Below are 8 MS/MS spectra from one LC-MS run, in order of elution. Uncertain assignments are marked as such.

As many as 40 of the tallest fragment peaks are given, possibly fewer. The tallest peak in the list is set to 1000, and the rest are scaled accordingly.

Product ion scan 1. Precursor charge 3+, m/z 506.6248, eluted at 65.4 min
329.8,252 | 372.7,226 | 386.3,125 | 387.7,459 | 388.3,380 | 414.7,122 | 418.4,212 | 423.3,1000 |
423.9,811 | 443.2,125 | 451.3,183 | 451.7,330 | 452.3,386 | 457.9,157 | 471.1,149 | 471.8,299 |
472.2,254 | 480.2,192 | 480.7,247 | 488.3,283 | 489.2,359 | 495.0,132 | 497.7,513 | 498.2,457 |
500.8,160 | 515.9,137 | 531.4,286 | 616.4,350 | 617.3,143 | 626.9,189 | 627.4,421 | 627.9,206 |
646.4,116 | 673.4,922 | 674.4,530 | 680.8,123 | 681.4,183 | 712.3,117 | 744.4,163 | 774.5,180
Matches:
1. [TMTpro]-ILN[Deamidated]QAGGAEIAR - 95%
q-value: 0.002; Protein match: Tellurium resistance protein TerD (KY5_3687, A0A291QB67)
Peaks accounted for:
329.8,252 [n/a] | 372.7,226 [y8++] | 386.3,125 [n/a] | 387.7,459 [n/a] | 388.3,380 [n/a] | 414.7,122 [n/a] | 418.4,212 [b1+] | 423.3,1000 [n/a] |
423.9,811 [n/a] | 443.2,125 [n/a] | 451.3,183 [n/a] | 451.7,330 [n/a] | 452.3,386 [b6++] | 457.9,157 [n/a] | 471.1,149 [n/a] | 471.8,299 [n/a] |
472.2,254 [n/a] | 480.2,192 [b7++] | 480.7,247 [n/a] | 488.3,283 [y4+] | 489.2,359 [n/a] | 495.0,132 [n/a] | 497.7,513 [n/a] | 498.2,457 [n/a] |
500.8,160 [prec-H2O+++] | 515.9,137 [b8++] | 531.4,286 [b2+] | 616.4,350 [y6+] | 617.3,143 [y6+ M+1] | 626.9,189 [n/a] | 627.4,421 [n/a] | 627.9,206 [b10-H2O++] |
646.4,116 [b3+] | 673.4,922 [y7+] | 674.4,530 [y7+ M+1] | 680.8,123 [n/a] | 681.4,183 [n/a] | 712.3,117 [n/a] | 744.4,163 [y8+] | 774.5,180 [b4+]

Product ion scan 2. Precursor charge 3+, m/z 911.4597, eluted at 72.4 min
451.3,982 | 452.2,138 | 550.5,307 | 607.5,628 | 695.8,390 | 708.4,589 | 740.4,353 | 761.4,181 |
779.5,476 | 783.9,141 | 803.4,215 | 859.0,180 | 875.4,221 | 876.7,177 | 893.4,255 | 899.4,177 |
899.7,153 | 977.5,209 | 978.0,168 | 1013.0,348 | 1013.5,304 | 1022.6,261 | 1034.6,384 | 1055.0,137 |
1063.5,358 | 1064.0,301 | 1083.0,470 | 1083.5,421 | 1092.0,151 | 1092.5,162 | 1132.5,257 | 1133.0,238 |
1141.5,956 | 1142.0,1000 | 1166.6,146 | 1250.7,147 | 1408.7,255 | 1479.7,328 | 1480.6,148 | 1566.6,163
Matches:
1. [TMTpro]-DGT[Dehydrated]PDYVTDSAASGSGWATGVK[TMTpro] - 40%
2. [TMTpro]-D[Dehydrated]GTPDYVTDSAASGSGWATGVK[TMTpro] - 20%
3. [TMTpro]-DGTPD[Dehydrated]YVTDSAASGSGWATGVK[TMTpro] - 20%
4. none of these - 20%
Positional isomers that this scan does not fully resolve.
Peaks accounted for for the leading candidate:
451.3,982 [y1+] | 452.2,138 [y1+ M+1] | 550.5,307 [y2+] | 607.5,628 [y3+] | 695.8,390 [b11-H2O++] | 708.4,589 [y4+] | 740.4,353 [b12++] | 761.4,181 [y5-H2O+] |
779.5,476 [y5+] | 783.9,141 [b13++] | 803.4,215 [b14-H2O++] | 859.0,180 [n/a] | 875.4,221 [b16-H2O++] | 876.7,177 [n/a] | 893.4,255 [n/a] | 899.4,177 [y16++] |
899.7,153 [n/a] | 977.5,209 [b17++] | 978.0,168 [n/a] | 1013.0,348 [b18++] | 1013.5,304 [n/a] | 1022.6,261 [y7+] | 1034.6,384 [b7+] | 1055.0,137 [b19-H2O++ or b19-NH3++] |
1063.5,358 [b19++] | 1064.0,301 [n/a] | 1083.0,470 [b20-H2O++] | 1083.5,421 [n/a] | 1092.0,151 [n/a] | 1092.5,162 [b20++] | 1132.5,257 [b21-H2O++] | 1133.0,238 [n/a] |
1141.5,956 [n/a] | 1142.0,1000 [b21++] | 1166.6,146 [y9+] | 1250.7,147 [b9+] | 1408.7,255 [b11+] | 1479.7,328 [b12+] | 1480.6,148 [b12+ M+1] | 1566.6,163 [b13+]

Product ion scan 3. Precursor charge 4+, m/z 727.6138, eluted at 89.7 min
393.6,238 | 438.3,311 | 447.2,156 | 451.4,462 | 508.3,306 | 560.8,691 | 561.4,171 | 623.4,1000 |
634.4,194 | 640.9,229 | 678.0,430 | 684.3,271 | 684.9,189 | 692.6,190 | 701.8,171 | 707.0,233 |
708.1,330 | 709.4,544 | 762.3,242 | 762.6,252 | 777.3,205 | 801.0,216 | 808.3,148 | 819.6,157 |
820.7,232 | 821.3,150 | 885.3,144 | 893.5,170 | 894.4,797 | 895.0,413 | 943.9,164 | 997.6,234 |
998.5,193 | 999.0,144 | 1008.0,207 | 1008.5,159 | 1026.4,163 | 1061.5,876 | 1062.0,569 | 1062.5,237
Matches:
1. [TMTpro]-SLTSSIQVFSDDTDLDAYDGK[TMTpro] + a sodium ion in place of a proton (+21.982 Da) (site open) - 40%
2. none of these - 60%
Peaks accounted for:
393.6,238 [n/a] | 438.3,311 [n/a] | 447.2,156 [n/a] | 451.4,462 [y1+] | 508.3,306 [y2+] | 560.8,691 [n/a] | 561.4,171 [n/a] | 623.4,1000 [y3+] |
634.4,194 [n/a] | 640.9,229 [n/a] | 678.0,430 [b10++] | 684.3,271 [n/a] | 684.9,189 [n/a] | 692.6,190 [n/a] | 701.8,171 [n/a] | 707.0,233 [n/a] |
708.1,330 [n/a] | 709.4,544 [n/a] | 762.3,242 [n/a] | 762.6,252 [n/a] | 777.3,205 [y11++] | 801.0,216 [n/a] | 808.3,148 [n/a] | 819.6,157 [n/a] |
820.7,232 [n/a] | 821.3,150 [y12++] | 885.3,144 [n/a] | 893.5,170 [b6+] | 894.4,797 [y13++] | 895.0,413 [n/a] | 943.9,164 [y14++] | 997.6,234 [n/a] |
998.5,193 [n/a] | 999.0,144 [n/a] | 1008.0,207 [y15++] | 1008.5,159 [n/a] | 1026.4,163 [b16++] | 1061.5,876 [b17++] | 1062.0,569 [n/a] | 1062.5,237 [n/a]

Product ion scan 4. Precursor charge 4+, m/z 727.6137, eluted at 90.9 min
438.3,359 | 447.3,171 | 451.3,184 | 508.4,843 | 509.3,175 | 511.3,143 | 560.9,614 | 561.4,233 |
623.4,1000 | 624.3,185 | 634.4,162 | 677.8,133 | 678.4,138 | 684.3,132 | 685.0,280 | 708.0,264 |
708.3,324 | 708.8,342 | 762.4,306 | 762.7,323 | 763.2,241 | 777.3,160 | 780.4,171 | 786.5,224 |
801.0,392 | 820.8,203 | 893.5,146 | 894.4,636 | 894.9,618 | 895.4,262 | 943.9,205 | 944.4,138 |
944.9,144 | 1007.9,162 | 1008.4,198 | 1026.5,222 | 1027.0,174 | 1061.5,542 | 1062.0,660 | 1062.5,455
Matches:
1. [TMTpro]-SLTSSIQVFSDDTDLDAYDGK[TMTpro] with a sodium ion in place of a proton (+21.982 Da) (unlocalised) - 90%
Protein match: Uncharacterized protein (KY5_5610, A0A291QGE9)
Peaks accounted for:
438.3,359 [n/a] | 447.3,171 [n/a] | 451.3,184 [y1+] | 508.4,843 [y2+] | 509.3,175 [y2+ M+1] | 511.3,143 [n/a] | 560.9,614 [n/a] | 561.4,233 [n/a] |
623.4,1000 [y3+] | 624.3,185 [y3+ M+1] | 634.4,162 [n/a] | 677.8,133 [b10++] | 678.4,138 [n/a] | 684.3,132 [n/a] | 685.0,280 [n/a] | 708.0,264 [n/a] |
708.3,324 [n/a] | 708.8,342 [y10++] | 762.4,306 [n/a] | 762.7,323 [n/a] | 763.2,241 [n/a] | 777.3,160 [y11++] | 780.4,171 [b5+] | 786.5,224 [y4+] |
801.0,392 [n/a] | 820.8,203 [y12++] | 893.5,146 [b6+] | 894.4,636 [y13++] | 894.9,618 [n/a] | 895.4,262 [n/a] | 943.9,205 [y14++] | 944.4,138 [n/a] |
944.9,144 [n/a] | 1007.9,162 [n/a] | 1008.4,198 [y15++] | 1026.5,222 [b16++] | 1027.0,174 [n/a] | 1061.5,542 [n/a] | 1062.0,660 [b17++] | 1062.5,455 [n/a]

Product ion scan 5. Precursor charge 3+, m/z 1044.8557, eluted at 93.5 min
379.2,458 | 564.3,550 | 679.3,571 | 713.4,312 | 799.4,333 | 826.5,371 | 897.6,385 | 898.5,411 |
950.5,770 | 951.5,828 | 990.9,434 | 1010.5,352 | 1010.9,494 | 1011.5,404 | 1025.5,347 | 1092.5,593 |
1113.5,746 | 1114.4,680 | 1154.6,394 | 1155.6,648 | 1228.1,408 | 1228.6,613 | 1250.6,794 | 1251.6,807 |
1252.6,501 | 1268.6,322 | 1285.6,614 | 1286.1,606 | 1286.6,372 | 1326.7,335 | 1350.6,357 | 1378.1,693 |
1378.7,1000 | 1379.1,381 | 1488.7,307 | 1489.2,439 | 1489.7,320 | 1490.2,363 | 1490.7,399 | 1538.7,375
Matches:
1. [TMTpro]-GFGFIAQEGGGPDVFVHYSAINAN[Deamidated]GFR - 70%
2. [TMTpro]-GFGFIAQEGGGPDVFVHYSAIN[Deamidated]ANGFR - 20%
Positional isomers that this scan does not fully resolve.
Protein match: Cold shock protein CspD (KY5_4638c, A0A291QDS1)
Peaks accounted for for the leading candidate:
379.2,458 [y3+] | 564.3,550 [n/a] | 679.3,571 [y6+] | 713.4,312 [b4+] | 799.4,333 [n/a] | 826.5,371 [b5+] | 897.6,385 [b6+] | 898.5,411 [n/a] |
950.5,770 [y9+] | 951.5,828 [n/a] | 990.9,434 [n/a] | 1010.5,352 [n/a] | 1010.9,494 [b17++] | 1011.5,404 [n/a] | 1025.5,347 [b7+] | 1092.5,593 [b18++] |
1113.5,746 [y10+] | 1114.4,680 [n/a] | 1154.6,394 [n/a] | 1155.6,648 [n/a] | 1228.1,408 [b21++] | 1228.6,613 [n/a] | 1250.6,794 [y11+] | 1251.6,807 [b10-NH3+] |
1252.6,501 [b10-NH3+ M+1] | 1268.6,322 [b10+] | 1285.6,614 [n/a] | 1286.1,606 [n/a] | 1286.6,372 [n/a] | 1326.7,335 [n/a] | 1350.6,357 [n/a] | 1378.1,693 [b24++] |
1378.7,1000 [n/a] | 1379.1,381 [n/a] | 1488.7,307 [n/a] | 1489.2,439 [n/a] | 1489.7,320 [n/a] | 1490.2,363 [n/a] | 1490.7,399 [n/a] | 1538.7,375 [n/a]

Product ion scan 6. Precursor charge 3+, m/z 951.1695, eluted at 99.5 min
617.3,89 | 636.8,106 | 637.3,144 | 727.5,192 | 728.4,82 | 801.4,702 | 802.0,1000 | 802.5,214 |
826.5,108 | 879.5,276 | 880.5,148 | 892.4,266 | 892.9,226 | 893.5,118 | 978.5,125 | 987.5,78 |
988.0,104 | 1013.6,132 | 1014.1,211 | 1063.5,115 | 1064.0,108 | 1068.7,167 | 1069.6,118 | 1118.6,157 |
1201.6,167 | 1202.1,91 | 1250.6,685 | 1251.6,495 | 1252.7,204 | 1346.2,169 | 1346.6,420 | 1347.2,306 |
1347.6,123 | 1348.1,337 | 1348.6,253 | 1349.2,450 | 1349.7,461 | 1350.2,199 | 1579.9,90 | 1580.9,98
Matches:
1. [TMTpro]-NVVFDQAGDPVLSDIEVFEK[TMTpro] and a sodium ion in place of a proton (+21.982 Da), position not fixed by the fragments - 40%
2. none of these - 60%
Peaks accounted for:
617.3,89 [b3+] | 636.8,106 [n/a] | 637.3,144 [n/a] | 727.5,192 [y3+] | 728.4,82 [y3+ M+1] | 801.4,702 [y11++] | 802.0,1000 [n/a] | 802.5,214 [n/a] |
826.5,108 [y4+] | 879.5,276 [b5+] | 880.5,148 [b5+ M+1] | 892.4,266 [b14++] | 892.9,226 [n/a] | 893.5,118 [n/a] | 978.5,125 [n/a] | 987.5,78 [y15++] |
988.0,104 [n/a] | 1013.6,132 [b16++] | 1014.1,211 [n/a] | 1063.5,115 [b17++] | 1064.0,108 [n/a] | 1068.7,167 [y6+] | 1069.6,118 [y6+ M+1] | 1118.6,157 [n/a] |
1201.6,167 [b19++] | 1202.1,91 [n/a] | 1250.6,685 [b9+] | 1251.6,495 [b9+ M+1] | 1252.7,204 [n/a] | 1346.2,169 [n/a] | 1346.6,420 [n/a] | 1347.2,306 [n/a] |
1347.6,123 [n/a] | 1348.1,337 [n/a] | 1348.6,253 [n/a] | 1349.2,450 [n/a] | 1349.7,461 [n/a] | 1350.2,199 [n/a] | 1579.9,90 [n/a] | 1580.9,98 [n/a]

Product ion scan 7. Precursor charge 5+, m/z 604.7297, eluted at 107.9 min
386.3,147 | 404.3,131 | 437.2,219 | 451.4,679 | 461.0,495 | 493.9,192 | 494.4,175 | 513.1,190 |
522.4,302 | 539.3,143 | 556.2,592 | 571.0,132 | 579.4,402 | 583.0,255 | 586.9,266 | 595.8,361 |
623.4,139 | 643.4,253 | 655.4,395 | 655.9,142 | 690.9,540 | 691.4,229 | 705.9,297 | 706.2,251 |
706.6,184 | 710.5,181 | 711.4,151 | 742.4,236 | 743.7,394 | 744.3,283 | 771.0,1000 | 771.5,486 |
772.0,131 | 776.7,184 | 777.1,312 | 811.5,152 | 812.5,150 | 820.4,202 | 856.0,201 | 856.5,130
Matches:
1. [TMTpro]-HDVDPNEVVAVGDEIEALVLQK[TMTpro] plus a sodium ion in place of a proton (+21.982 Da), site not determined - 40%
2. none of these - 60%
Peaks accounted for:
386.3,147 [b4++] | 404.3,131 [n/a] | 437.2,219 [n/a] | 451.4,679 [y1+] | 461.0,495 [n/a] | 493.9,192 [n/a] | 494.4,175 [n/a] | 513.1,190 [n/a] |
522.4,302 [n/a] | 539.3,143 [b2-H2O+] | 556.2,592 [b7++] | 571.0,132 [n/a] | 579.4,402 [y2+] | 583.0,255 [n/a] | 586.9,266 [n/a] | 595.8,361 [n/a] |
623.4,139 [n/a] | 643.4,253 [n/a] | 655.4,395 [b9++] | 655.9,142 [n/a] | 690.9,540 [b10++] | 691.4,229 [n/a] | 705.9,297 [n/a] | 706.2,251 [n/a] |
706.6,184 [n/a] | 710.5,181 [n/a] | 711.4,151 [n/a] | 742.4,236 [n/a] | 743.7,394 [n/a] | 744.3,283 [n/a] | 771.0,1000 [y11++] | 771.5,486 [n/a] |
772.0,131 [n/a] | 776.7,184 [n/a] | 777.1,312 [n/a] | 811.5,152 [n/a] | 812.5,150 [n/a] | 820.4,202 [y12++] | 856.0,201 [y13++] | 856.5,130 [n/a]

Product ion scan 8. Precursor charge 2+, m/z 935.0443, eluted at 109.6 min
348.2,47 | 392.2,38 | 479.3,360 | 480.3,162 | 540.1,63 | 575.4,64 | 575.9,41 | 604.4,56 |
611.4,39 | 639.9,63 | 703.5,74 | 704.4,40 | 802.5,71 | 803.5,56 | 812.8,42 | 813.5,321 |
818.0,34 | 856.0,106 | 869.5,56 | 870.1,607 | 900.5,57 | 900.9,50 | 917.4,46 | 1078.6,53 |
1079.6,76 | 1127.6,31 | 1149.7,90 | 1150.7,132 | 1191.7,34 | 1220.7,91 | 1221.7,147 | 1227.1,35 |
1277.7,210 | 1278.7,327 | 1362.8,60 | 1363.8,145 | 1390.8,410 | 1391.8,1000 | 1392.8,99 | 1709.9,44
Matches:
1. [TMTpro]-GLEVVEFAAGIPHLL - 99%
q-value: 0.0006; Protein match: methylmalonate-semialdehyde dehydrogenase (CoA acylating) (KY5_7614, A0A291QM61); Specificity: one end was not made by the enzyme
Peaks accounted for:
348.2,47 [n/a] | 392.2,38 [n/a] | 479.3,360 [y4+] | 480.3,162 [n/a] | 540.1,63 [n/a] | 575.4,64 [n/a] | 575.9,41 [n/a] | 604.4,56 [b3+] |
611.4,39 [n/a] | 639.9,63 [n/a] | 703.5,74 [b4+] | 704.4,40 [b4+ M+1] | 802.5,71 [b5+] | 803.5,56 [n/a] | 812.8,42 [n/a] | 813.5,321 [n/a] |
818.0,34 [n/a] | 856.0,106 [n/a] | 869.5,56 [b14++] | 870.1,607 [n/a] | 900.5,57 [n/a] | 900.9,50 [n/a] | 917.4,46 [n/a] | 1078.6,53 [b7+] |
1079.6,76 [n/a] | 1127.6,31 [n/a] | 1149.7,90 [b8+] | 1150.7,132 [n/a] | 1191.7,34 [n/a] | 1220.7,91 [b9+] | 1221.7,147 [n/a] | 1227.1,35 [n/a] |
1277.7,210 [b10+] | 1278.7,327 [n/a] | 1362.8,60 [a11+] | 1363.8,145 [n/a] | 1390.8,410 [b11+] | 1391.8,1000 [n/a] | 1392.8,99 [n/a] | 1709.9,44 [a14+]

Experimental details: The sample under study is from Streptomyces formicae. Experimental condition: material: whole-cell biomass; medium: SFM agar; time: 5 days growth. The protease here was trypsin. MS2 spectra: CID, acquired on Orbitrap Eclipse. Fragment tolerance: 0.5 m/z.